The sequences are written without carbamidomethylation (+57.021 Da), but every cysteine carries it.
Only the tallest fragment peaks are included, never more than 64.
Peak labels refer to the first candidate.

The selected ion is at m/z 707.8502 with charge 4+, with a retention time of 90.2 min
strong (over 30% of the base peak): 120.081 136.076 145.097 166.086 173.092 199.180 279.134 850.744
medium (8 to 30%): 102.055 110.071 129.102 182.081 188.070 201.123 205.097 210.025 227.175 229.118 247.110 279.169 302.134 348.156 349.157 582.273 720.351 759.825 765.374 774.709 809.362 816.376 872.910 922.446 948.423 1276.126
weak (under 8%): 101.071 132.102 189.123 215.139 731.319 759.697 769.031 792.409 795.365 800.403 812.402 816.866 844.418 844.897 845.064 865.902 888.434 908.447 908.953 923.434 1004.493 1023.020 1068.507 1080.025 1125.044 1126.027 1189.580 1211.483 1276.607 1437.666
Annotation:
101.07,Q immonium
102.06,E immonium
120.08,F immonium
136.08,Y immonium
145.10,a2
166.09,y1
173.09,b2
201.12,LD-CO internal
229.12,LD internal
279.17,y2
302.13,b3
720.35,b19^3+
774.71,b20^3+
812.40,b21^3+
850.74,b22^3+
888.43,b23^3+
1080.03,b19^2+
Plausible peptides:
1. TAEIEKIQKGDSKKDDEENYLDLF (90%)
Molecular formula: C123H194N30O46; Error: -1.6 ppm; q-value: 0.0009; From protein: KH domain-containing, RNA-binding, signal transduction-associated protein 1 (KHDRBS1, Q07666); Position in protein: 126-149; Taxon: Homo sapiens

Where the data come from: Biological source: Homo sapiens. Sample conditions: material: prefrontal cortex, sarkosyl-insoluble filament extract; clinical group: FTLD-TDP type C; extract: sarkosyl-insoluble, chymotrypsin digest; fraction: 2. Protease for the digest: chymotrypsin. MS2 spectra: HCD, acquired on Q Exactive Plus.